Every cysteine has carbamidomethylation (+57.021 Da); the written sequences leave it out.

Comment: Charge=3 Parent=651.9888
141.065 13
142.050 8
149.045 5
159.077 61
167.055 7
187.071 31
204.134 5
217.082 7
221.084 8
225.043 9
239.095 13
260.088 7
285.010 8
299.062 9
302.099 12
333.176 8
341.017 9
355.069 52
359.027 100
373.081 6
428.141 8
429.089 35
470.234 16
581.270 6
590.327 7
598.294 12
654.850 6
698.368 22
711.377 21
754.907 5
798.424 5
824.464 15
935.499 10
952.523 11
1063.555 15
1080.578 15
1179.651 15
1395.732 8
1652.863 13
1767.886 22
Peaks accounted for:
204.134	y2
333.176	y3
470.234	y4
598.294	y5
711.377	y6
824.464	y7
952.523	y8
1080.578	y9
1179.651	y10
590.327	y10^2+
654.850	y11^2+
1395.732	y12
698.368	y12^2+
754.907	y13^2+
798.424	y14^2+
1652.863	y15
1767.886	y16
187.071	b2
302.099	b3
581.270	y5-NH3
935.499	y8-NH3
1063.555	y9-NH3
428.141	b5-H2O
159.077	a2
217.082	SE internal
260.088	DGS internal
Match: N[Deamidated]ADGSISEVQQLIQHEGK
Confidence in the match: very high
Other candidates: none close
PTMs: deamidation on N1
Chemical formula: C81H132N24O32
Calculated mass: 1952.9439 Da
Precursor error: +0.3 ppm
Matched intensity: 57%
Backbone bonds with an ion: 15 of 17
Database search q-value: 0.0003
From protein: 6-phosphogluconolactonase (SAMN05444388_105195, A0A1M5P155)
Location: 138-155
Species: Flavobacterium johnsoniae
Precursor neutral mass: 1952.945 Da
Order not shown by the fragments: N1-A2, G17-K18

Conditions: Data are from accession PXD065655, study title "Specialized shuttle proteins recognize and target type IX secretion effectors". This one is from Flavobacterium johnsoniae. Conditions of this sample: strain: CJ1827 (streptomycin-resistant derivative of ATCC 17061); material: cell lysate; medium: Casitone Yeast Extract (CYE); extract: anti-GFP co-immunoprecipitation after DSSO cross-linking. Enzyme: trypsin. Acquisition was done on Q Exactive Plus. Where isotope peaks gave a fragment's charge, it was converted to its singly charged m/z.